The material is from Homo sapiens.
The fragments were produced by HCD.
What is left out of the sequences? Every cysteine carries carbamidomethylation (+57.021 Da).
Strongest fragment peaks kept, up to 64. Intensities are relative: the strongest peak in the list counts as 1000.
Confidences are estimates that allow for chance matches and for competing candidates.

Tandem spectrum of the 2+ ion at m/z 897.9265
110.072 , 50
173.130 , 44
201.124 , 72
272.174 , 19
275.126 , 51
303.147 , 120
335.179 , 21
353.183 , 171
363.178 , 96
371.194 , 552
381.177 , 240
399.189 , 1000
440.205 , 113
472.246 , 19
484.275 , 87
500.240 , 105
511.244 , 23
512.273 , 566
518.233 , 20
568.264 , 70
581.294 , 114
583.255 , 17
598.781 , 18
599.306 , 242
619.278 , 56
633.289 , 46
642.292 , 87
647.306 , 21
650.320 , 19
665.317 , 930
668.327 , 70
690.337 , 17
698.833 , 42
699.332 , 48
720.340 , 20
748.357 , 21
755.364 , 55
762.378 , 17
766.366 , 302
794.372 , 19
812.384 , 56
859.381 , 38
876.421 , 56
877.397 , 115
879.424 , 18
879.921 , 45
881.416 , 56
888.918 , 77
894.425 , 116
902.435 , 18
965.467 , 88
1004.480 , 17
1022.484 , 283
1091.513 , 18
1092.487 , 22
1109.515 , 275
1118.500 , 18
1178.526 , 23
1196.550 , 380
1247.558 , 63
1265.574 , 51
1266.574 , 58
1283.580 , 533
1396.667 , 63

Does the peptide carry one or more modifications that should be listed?
Yes, namely cyclisation to pyroglutamate on the N-terminus.

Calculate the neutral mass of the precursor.
In daltons, 1793.838, from (m/z − 1.00728) × 2.

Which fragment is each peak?
303.147 (y2 +HF) | 440.205 (y3 +H) | 511.244 (y4 +A) | 568.264 (y5 +G) | 665.317 (y6 +P) | 766.366 (y7 +T) | 894.425 (y8 +Q) | 965.467 (y9 +A) | 1022.484 (y10 +G) | 1109.515 (y11 +S) | 1196.550 (y12 +S) | 598.781 (y12^2) | 1283.580 (y13 +S) | 642.292 (y13^2) | 1396.667 (y14 +L) | 698.833 (y14^2) | 399.189 (b4) | 512.273 (b5 +L) | 599.306 (b6 +S) | 748.357 (y7-H2O) | 876.421 (y8-H2O) | 877.397 (y8-NH3) | 1004.480 (y10-H2O) | 1091.513 (y11-H2O) | 1092.487 (y11-NH3) | 1265.574 (y13-H2O) | 633.289 (y13-H2O^2) | 381.177 (b4-H2O) | 581.294 (b6-H2O) | 668.327 (b7-H2O) | 812.384 (b9-H2O) | 371.194 (a4) | 484.275 (a5) | 888.918 (precursor-H2O^2) | 173.130 (internal SL-CO) | 201.124 (internal SL) | 275.126 (internal HH) | 363.178 (internal PGAH) | 500.240 (internal PGAHH) | 110.072 (imm(H)) | 699.332 (y14^2+i) | 1266.574 (y13-H2O+i)

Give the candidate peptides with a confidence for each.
{"[-17.0265]-QSSLLSSSGAQTPGAHHF": "99%"}

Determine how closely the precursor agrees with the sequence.
The expected m/z is 897.9239, making the error +2.9 ppm.

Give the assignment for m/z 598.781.
m/z 598.781 is labelled y12^2, which refers to the last 12 residues (SSGAQTPGAHHF), charge 2+.

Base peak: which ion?
At m/z 399.189 the ion is b4, which denotes the first 4 residues (QSSL), charge 1+.

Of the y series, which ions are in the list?
y2, y3, y4, y5, y6, y7, y8, y9, y10, y11, y12, y13 and y14.